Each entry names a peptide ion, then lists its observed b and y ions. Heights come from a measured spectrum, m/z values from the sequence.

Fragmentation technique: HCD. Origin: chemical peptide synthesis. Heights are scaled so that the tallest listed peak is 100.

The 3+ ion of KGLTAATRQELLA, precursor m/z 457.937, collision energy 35
186.1237	2	b2
203.1390	11	y2
271.6685	1	b6(2+)
299.2078	4	b3
322.1923	1	b7(2+)
365.2163	1	y6(2+)
400.2554	3	b4
464.2722	8	b9(2+)
471.2926	3	b5
528.7935	100	b10(2+)
542.3297	1	b6
585.3355	45	b11(2+)
641.8775	5	b12(2+)
799.4785	1	b8
901.5101	1	y8
1056.5796	3	b10
1169.6637	1	b11

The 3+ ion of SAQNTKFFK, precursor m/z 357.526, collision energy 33
147.1128	100	y1
159.0764	36	b2
221.1284	1	y3(2+)
285.1759	2	y4(2+)
287.1350	2	b3
294.1812	86	y2
335.6998	5	y5(2+)
389.1981	1	b7(2+)
392.7213	6	y6(2+)
441.2496	85	y3
456.7505	4	y7(2+)
492.2691	9	y8(2+)
502.2256	5	b5
569.3446	26	y4
670.3923	26	y5
777.3890	2	b7
784.4352	31	y6

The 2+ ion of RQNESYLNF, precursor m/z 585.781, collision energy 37
166.0863	25	y1
264.6299	3	b4(2+)
280.1292	15	y2
285.1670	3	b2
308.1459	2	b5(2+)
393.2133	1	y3
399.2099	5	b3
528.2525	21	b4
615.2845	52	b5
778.3478	100	b6
891.4319	31	b7
1005.4749	15	b8